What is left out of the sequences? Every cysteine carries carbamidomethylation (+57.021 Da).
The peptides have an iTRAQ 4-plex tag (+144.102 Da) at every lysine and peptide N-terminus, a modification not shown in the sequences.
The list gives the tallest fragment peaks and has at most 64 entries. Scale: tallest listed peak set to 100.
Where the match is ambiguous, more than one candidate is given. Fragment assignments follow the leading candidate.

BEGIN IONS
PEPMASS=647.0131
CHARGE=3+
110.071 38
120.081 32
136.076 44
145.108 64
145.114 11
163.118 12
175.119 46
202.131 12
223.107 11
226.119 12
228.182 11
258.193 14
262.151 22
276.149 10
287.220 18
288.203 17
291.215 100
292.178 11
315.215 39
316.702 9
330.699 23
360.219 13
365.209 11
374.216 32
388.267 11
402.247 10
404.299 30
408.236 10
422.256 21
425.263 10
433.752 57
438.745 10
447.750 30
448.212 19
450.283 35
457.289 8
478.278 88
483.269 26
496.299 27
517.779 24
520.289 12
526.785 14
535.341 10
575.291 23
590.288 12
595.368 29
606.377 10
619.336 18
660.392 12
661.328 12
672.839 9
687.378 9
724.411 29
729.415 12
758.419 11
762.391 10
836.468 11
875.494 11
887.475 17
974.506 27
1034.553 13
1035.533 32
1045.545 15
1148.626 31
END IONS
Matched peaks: y1 +R = 175.12, y2 +L = 288.20, y3 +H = 425.26, y4 +A = 496.30, y5 +V = 595.37, y6 +E = 724.41, y7 +Y = 887.48, y8 +S = 974.51, y9 +A = 1045.55, b1 +G = 202.13, b4 +KGE = 660.39, b4^2 = 330.70, b5^2 +S = 374.22, b6^2 +F = 447.75, b7^2 +A = 483.27, b8^2 +S = 526.79, b10^2 +YE = 672.84, y3-NH3 = 408.24, b5-H2O = 729.42, b5-H2O^2 = 365.21, b6-H2O^2 = 438.75, b8-H2O = 1034.55, b8-NH3 = 1035.53, b8-H2O^2 = 517.78, imm H = 110.07, imm F = 120.08, imm Y = 136.08, tag ion = 145.11
ID: GKGESFASYEVAHLR
Confidence: 99%
Modified residues: only the fixed ones; Calculated mass: 1938.0203 Da; Precursor mass error: -1.5 ppm; Backbone bonds with an ion: 12 of 14; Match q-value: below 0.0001; Protein match: Coiled-coil domain-containing protein 63 (Ccdc63, Q8CDV6); Position in protein: 292-306; Organism: Mus musculus; Neutral mass: 1938.017 Da; Order taken from the database: K2-E4

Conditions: Sample species: Mus musculus. Conditions of this sample: material: sperm; itraq mix: Cmtm4 knockout and wild type. Proteins were subjected to digestion with trypsin. The instrument was Q Exactive.